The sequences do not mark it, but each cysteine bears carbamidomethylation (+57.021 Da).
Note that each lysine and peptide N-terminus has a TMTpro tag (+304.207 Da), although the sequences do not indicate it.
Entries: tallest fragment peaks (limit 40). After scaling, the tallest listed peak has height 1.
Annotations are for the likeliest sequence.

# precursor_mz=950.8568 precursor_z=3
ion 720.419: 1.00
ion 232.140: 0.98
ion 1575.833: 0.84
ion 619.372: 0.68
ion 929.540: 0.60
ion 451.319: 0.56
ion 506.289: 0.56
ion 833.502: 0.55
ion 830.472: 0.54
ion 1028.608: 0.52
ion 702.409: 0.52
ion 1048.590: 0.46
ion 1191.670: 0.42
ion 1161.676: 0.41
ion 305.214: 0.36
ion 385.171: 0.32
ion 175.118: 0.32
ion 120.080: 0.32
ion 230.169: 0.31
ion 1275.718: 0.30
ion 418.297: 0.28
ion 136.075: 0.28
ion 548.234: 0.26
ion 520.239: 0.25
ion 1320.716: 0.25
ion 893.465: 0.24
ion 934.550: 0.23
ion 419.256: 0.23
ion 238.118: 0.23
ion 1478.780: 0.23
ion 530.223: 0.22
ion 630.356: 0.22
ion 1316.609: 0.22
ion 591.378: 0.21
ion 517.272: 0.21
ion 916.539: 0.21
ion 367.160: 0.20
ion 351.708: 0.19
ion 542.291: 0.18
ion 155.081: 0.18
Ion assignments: 175.118 -> y1; 232.140 -> y2; 517.272 -> y5; 630.356 -> y6; 830.472 -> y8; 929.540 -> y9; 1028.608 -> y10; 1191.670 -> y11; 1320.716 -> y12; 1478.780 -> y14; 1575.833 -> y15; 419.256 -> b1; 506.289 -> b2; 619.372 -> b3; 720.419 -> b4; 833.502 -> b5; 934.550 -> b6; 1048.590 -> b7; 1161.676 -> b8; 1275.718 -> b9; 893.465 -> y17-NH3++; 702.409 -> b4-H2O; 916.539 -> b6-H2O; 591.378 -> a3; 155.081 -> PG internal; 385.171 -> PGTE internal; 548.234 -> PGTEY internal; 136.075 -> Y immonium; 305.214 -> cleaved tag
First choice: NSITLTNLNPGTEYVVSIIAVN(+0.98)GR, confident, 98%
Formula: C119[13C]7H209N31[15N]2O41; Matched intensity: 80%; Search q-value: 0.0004; Protein match: Fibronectin (Fn1, P11276); Species: Mus musculus; Measured neutral mass: 2849.549 Da; Stretches of unproven order: G11-T12, S17-I18, A20-N22

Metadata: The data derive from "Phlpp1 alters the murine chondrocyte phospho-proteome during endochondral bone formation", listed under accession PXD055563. Sample from Mus musculus. Conditions of this sample: material: chondrocytes; extract: total protein (unenriched); fraction: 10. Protease: trypsin. Tandem mass spectra were obtained on Orbitrap Fusion Lumos.